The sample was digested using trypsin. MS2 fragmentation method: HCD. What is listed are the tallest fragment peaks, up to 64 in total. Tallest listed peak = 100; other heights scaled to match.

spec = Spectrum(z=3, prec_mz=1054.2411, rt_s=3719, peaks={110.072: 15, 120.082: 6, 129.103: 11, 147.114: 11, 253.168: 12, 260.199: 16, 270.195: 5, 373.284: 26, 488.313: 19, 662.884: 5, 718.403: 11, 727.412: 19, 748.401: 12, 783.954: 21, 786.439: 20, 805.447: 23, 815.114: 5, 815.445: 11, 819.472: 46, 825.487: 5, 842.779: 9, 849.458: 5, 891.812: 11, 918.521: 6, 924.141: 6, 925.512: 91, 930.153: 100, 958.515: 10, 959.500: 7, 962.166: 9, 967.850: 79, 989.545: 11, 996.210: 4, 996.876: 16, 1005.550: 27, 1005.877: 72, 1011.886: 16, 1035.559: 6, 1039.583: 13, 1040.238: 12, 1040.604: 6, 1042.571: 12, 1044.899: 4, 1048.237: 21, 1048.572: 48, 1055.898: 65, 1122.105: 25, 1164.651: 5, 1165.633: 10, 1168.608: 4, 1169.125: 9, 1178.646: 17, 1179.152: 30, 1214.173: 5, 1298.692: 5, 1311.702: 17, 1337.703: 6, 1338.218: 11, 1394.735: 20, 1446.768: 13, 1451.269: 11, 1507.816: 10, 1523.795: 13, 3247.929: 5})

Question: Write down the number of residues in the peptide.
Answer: The peptide has 27 residues.

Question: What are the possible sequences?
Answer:
  IREILAETIREELAPDQQHLSTEDLIK | high, 99%

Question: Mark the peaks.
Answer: y1 (147.114), y2 (260.199), y3 (373.284), y4 (488.313), y6 (718.403), y7 (805.447), y8 (918.521), y11 (1311.702), y13 (1523.795), y20^2+ (1168.608), b2 (270.195), b7 (825.487), b11^2+ (662.884), b12^2+ (727.412), b13^2+ (783.954), b14^2+ (819.472), b16^2+ (925.512), b17^2+ (989.545), b19^2+ (1122.105), b20^2+ (1178.646), b24^2+ (1394.735), b25^2+ (1451.269), b26^2+ (1507.816), y1-H2O (129.103), y10-H2O (1165.633), b2-NH3 (253.168), precursor-H2O^3+ (1048.237), precursor-NH3^3+ (1048.572), Imm-H (110.072), b20^2+ M+1 (1179.152)

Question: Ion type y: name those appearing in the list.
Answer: y1, y2, y3, y4, y6, y7, y8, y11, y13 and y20.

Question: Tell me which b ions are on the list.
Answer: b2, b7, b11, b12, b13, b14, b16, b17, b19, b20, b24, b25 and b26.

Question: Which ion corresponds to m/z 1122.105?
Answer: The peak at m/z 1122.105 comes from b19^2+, that is, the first 19 residues (IREILAETIREELAPDQQH), charge 2+.

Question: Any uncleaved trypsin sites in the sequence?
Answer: missed=2; after R2 and R10.